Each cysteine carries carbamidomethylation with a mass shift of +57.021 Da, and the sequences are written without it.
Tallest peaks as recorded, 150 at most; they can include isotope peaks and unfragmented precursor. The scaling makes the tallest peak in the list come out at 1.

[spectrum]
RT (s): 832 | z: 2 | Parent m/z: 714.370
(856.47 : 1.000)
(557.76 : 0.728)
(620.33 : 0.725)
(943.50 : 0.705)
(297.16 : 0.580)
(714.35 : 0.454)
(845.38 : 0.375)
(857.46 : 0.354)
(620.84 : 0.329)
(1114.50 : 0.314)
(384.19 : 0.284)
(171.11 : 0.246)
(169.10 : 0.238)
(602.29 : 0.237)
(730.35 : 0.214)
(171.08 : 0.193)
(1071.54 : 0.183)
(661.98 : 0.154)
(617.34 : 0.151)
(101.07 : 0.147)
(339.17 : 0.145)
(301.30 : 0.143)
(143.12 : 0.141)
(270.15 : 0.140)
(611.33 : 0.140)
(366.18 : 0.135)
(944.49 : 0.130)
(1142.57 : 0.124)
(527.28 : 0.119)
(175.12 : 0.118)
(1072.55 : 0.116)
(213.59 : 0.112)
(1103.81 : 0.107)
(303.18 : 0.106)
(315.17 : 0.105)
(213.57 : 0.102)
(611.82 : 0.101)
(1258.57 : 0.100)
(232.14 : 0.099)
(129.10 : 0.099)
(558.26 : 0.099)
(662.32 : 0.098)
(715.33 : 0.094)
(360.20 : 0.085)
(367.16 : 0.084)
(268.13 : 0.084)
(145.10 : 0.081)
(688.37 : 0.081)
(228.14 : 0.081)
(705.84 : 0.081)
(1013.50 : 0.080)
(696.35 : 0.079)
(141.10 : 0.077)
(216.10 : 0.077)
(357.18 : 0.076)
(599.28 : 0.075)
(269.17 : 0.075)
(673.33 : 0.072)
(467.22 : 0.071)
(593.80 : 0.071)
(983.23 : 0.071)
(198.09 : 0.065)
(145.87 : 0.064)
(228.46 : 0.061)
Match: STPAQSPAAGTVQGR
Reliability: 0.99
Mods: none
Elemental formula: C58H98N20O22
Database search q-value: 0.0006
Species: Homo sapiens
Residues the ladder does not order: S1-T2, P3-A4, P7-A8, G10-V12
Ions assigned:
m/z 101.07: imm Q
m/z 171.08: b2-H2O
m/z 175.12: y1
m/z 232.14: y2
m/z 268.13: b3-H2O
m/z 270.15: internal-TPA
m/z 297.16: internal-PAQ
m/z 339.17: b4-H2O
m/z 357.18: b4
m/z 360.20: y3
m/z 384.19: internal-PAQS
m/z 467.22: b5-H2O
m/z 527.28: y11-H2O(2+)
m/z 611.33: y13-H2O(2+)
m/z 611.82: y13-NH3(2+)
m/z 617.34: y6
m/z 620.33: y13(2+)
m/z 620.84: y13(2+) M+1
m/z 688.37: y7
m/z 856.47: y9
m/z 943.50: y10
m/z 1071.54: y11
m/z 1072.55: y11 M+1

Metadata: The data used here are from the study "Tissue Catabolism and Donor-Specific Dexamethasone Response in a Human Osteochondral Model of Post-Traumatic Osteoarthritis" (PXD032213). The material is from Homo sapiens. Sample conditions: material: explant culture medium; clinical group: normal (Collins grade 0-1); treatment: no treatment; time: pooled medium days 3-21; medium: low-glucose phenol red-free DMEM. Digestion enzyme: trypsin. Precursors were fragmented using HCD; instrument: Q Exactive HF-X.